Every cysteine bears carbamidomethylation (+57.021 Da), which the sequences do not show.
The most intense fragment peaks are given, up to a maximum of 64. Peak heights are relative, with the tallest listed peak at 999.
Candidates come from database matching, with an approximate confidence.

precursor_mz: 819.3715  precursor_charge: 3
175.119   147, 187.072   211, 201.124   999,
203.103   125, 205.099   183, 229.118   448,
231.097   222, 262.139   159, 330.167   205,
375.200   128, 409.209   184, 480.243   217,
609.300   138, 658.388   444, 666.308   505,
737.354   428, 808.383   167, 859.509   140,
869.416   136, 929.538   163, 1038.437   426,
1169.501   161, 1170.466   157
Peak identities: a2 at 201.12; y6 at 666.31; b2 at 229.12; y7 at 737.35; y10 at 1038.44; internal ET at 231.10; y4 at 480.24; internal GE at 187.07; b3 at 330.17; y3 at 409.21; y8 at 808.38; y2 at 262.14; b8-H2O at 869.42; internal TT at 203.10
Candidate peptides:
#1 DLTTDVELLGETMDDAAGEAFDK: high
PTMs: none
Calculated monoisotopic mass: 2455.0948 Da
Mass error: -0.9 ppm
Share of listed intensity explained: 73%
Bond coverage: 9 of 22
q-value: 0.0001
Order not shown by the fragments: D1-L2, T4-M13, G18-E19, D22-K23

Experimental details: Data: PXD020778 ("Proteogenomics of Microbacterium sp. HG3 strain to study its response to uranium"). Species of origin: Microbacterium sp. The protein sample was treated with trypsin for digestion. Data were collected on Q Exactive HF.